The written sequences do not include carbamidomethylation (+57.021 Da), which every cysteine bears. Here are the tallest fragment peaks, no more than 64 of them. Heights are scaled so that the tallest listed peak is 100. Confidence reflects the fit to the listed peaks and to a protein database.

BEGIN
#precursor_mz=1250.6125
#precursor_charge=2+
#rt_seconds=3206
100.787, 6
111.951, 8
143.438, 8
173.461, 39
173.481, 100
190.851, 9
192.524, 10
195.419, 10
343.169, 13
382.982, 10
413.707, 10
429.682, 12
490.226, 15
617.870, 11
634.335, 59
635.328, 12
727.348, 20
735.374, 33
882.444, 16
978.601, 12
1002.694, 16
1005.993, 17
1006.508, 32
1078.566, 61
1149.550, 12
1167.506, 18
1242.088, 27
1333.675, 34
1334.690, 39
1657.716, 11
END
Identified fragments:
| m/z | ion |
|---|---|
| 634.335 | y5 |
| 735.374 | y6 +T |
| 882.444 | y7 +F |
| 1078.566 | y9 +PV |
| 1333.675 | y12 +PSA |
| 1005.993 | y19^2 |
| 490.226 | b5 |
| 1167.506 | b12 |
| 727.348 | b8-18 |
| 1242.088 | parent-17^2 |
ID: APSFSPSASSFTPSAPVFTPSFQR
Match probability: 0.90
Other candidates: none close
Formula: C115H166N28O35
Matched intensity: 44%
Cleavages seen: 6 of 23
Measured neutral mass: 2499.210 Da

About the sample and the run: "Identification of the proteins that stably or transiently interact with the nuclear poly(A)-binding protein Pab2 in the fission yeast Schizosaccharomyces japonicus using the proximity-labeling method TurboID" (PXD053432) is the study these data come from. In terms of species, the sample is from Schizosaccharomyces japonicus. The sample: material: vegetative cells; genotype: Pab2-TurboID fusion; treatment: bait: Pab2-TurboID proximity labeling; extract: streptavidin enrichment of biotinylated proteins. Proteins were digested with trypsin. Tandem mass spectra were obtained on Orbitrap Fusion by means of HCD fragmentation.